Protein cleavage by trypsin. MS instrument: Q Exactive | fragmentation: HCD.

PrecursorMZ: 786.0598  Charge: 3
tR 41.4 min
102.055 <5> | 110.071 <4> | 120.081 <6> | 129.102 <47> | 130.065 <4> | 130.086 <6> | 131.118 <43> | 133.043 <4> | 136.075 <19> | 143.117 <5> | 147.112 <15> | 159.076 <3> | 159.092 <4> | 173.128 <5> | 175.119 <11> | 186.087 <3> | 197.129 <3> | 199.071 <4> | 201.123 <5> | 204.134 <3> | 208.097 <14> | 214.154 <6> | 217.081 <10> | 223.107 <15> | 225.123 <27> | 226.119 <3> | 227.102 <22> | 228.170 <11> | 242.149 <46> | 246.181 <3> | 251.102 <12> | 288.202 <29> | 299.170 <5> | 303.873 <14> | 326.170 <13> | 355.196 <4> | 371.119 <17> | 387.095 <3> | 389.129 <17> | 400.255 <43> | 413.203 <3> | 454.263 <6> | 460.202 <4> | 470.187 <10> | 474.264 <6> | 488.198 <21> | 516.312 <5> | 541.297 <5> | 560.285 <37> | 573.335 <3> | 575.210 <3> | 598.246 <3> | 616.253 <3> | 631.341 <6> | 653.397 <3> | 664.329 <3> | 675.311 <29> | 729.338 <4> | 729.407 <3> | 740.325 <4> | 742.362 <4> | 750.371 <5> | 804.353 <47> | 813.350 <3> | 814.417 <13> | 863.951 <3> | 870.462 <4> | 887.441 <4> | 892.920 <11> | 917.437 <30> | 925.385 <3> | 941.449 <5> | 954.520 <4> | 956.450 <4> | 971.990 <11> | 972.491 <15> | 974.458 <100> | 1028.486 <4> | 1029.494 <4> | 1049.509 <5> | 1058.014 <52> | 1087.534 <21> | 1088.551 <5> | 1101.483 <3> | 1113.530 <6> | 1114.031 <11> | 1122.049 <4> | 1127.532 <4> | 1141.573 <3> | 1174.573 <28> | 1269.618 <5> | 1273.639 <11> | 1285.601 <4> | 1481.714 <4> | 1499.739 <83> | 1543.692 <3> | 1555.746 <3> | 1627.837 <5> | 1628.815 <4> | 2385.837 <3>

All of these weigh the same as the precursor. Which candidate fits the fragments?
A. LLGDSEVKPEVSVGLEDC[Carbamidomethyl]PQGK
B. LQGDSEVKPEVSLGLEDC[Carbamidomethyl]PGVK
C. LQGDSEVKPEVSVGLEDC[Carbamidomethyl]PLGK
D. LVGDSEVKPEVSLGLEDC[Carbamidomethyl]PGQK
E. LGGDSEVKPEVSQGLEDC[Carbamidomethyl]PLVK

B, namely LQGDSEVKPEVSLGLEDC[Carbamidomethyl]PGVK. Per candidate, the matched b and y ions number 3 for A, 24 for B, 18 for C, 2 for D and 3 for E.

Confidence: 0.99
Annotation:
102.055 → Imm-E
129.102 → y1-H2O
130.086 → y1-NH3
133.043 → Imm-C(cam)
147.112 → y1
173.128 → int SL-CO
186.087 → int QG
199.071 → int SE-H2O
201.123 → int SL
214.154 → a2
217.081 → int SE
225.123 → b2-NH3
227.102 → int PE
228.170 → y2-H2O
242.149 → b2
246.181 → y2
299.170 → b3
326.170 → int PEV
355.196 → int KPE
389.129 → int GDSE
400.255 → y4
413.203 → int PEVS
454.263 → int EVKP
560.285 → y5
675.311 → y6
729.338 → b7
750.371 → y14++
804.353 → y7
814.417 → y15++
863.951 → y16++
917.437 → y8
956.450 → y9-H2O
971.990 → y18++
972.491 → y18++ isotope
974.458 → y9
1029.494 → y19++
1049.509 → y20-NH3++
1058.014 → y20++
1087.534 → y10
1113.530 → y21-NH3++
1114.031 → y21-NH3++ isotope
1122.049 → y21++
1174.573 → y11
1269.618 → b12
1273.639 → y12
1481.714 → y14-H2O
1499.739 → y14
1627.837 → y15